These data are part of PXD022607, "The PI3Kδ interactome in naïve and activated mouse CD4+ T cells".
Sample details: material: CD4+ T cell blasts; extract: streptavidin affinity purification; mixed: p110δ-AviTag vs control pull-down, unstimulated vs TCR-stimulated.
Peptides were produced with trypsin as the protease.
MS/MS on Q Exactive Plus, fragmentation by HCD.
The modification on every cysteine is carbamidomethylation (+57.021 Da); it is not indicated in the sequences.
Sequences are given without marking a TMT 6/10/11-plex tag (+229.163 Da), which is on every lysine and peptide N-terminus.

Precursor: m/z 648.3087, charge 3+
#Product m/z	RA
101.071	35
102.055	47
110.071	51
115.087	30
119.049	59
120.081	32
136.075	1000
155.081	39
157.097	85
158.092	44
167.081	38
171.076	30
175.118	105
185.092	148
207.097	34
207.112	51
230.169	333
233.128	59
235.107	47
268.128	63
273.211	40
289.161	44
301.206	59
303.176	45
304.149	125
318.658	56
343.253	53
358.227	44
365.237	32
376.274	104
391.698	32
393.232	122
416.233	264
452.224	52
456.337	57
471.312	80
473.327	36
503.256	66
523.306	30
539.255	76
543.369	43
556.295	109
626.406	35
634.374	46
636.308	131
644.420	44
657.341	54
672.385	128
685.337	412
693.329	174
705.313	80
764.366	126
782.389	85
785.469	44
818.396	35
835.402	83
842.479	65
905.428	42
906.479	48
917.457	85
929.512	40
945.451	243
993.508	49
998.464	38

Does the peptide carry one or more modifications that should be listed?
The answer is no.

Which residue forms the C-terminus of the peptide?
R = arginine.

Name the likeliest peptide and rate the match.
YYEPYYAAGPSYGGR (very high)

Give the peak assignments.
Imm-E 102.06
Imm-Y 136.08
internal-GP 155.08
internal-PS-CO 157.10
y1-NH3 158.09
internal-PS-H2O 167.08
y1 175.12
internal-PS 185.09
internal-YA-CO 207.11
whole tag 230.17
internal-YA 235.11
y3 289.16
y6++ 318.66
a1 365.24
b1 393.23
y4 452.22
y5 539.26
b2 556.30
y6 636.31
a3 657.34
b3 685.34
y7 693.33
y8 764.37
b4 782.39
y9 835.40
a5 917.46
b5 945.45
y10 998.46

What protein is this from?
Lipoma-preferred partner homolog (Lpp, Q8BFW7), residues 297 to 311.

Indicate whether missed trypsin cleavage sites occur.
None.

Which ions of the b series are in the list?
b1, b2, b3, b4 and b5.

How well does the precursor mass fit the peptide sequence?
The error is -3.0 ppm relative to the theoretical m/z of 648.3106.